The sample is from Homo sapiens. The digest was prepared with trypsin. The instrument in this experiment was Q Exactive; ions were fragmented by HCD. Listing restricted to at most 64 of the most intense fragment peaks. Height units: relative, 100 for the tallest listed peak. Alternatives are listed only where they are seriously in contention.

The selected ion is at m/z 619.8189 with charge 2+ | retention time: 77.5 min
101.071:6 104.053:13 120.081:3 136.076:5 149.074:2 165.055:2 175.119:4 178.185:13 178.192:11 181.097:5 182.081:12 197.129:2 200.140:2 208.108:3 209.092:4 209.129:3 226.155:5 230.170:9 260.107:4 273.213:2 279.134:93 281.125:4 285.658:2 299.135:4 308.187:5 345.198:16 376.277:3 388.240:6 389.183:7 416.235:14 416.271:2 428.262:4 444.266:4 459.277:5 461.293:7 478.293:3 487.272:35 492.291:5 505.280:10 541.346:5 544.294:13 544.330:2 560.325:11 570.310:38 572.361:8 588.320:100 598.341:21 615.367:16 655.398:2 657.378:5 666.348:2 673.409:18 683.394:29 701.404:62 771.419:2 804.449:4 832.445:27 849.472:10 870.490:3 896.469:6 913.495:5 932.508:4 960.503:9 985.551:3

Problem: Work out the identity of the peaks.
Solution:
ion	m/z
y1	182.08
y2	279.13
b1	345.20
b2	416.24
b3	487.27
b4	588.32
b5	701.40
b6	832.45
b7	960.50
y3-18	389.18
b4-18	570.31
b5-18	683.39
a2	388.24
a3	459.28
a4	560.33
a5	673.41
a6	804.45
a7	932.51
MQ internal	260.11
imm Q	101.07
imm M	104.05
imm Y	136.08
cleaved tag	230.17

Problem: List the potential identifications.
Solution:
1) [TMT6plex]-DAATIMQPY (confident, 99%)

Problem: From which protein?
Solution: Cytoplasmic dynein 1 heavy chain 1 (DYNC1H1, Q14204), residues 2418 to 2426.

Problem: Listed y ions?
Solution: y1 and y2.

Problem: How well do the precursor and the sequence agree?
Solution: Error in ppm: +1.4 (calculated m/z 619.8181).

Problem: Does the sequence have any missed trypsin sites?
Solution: No.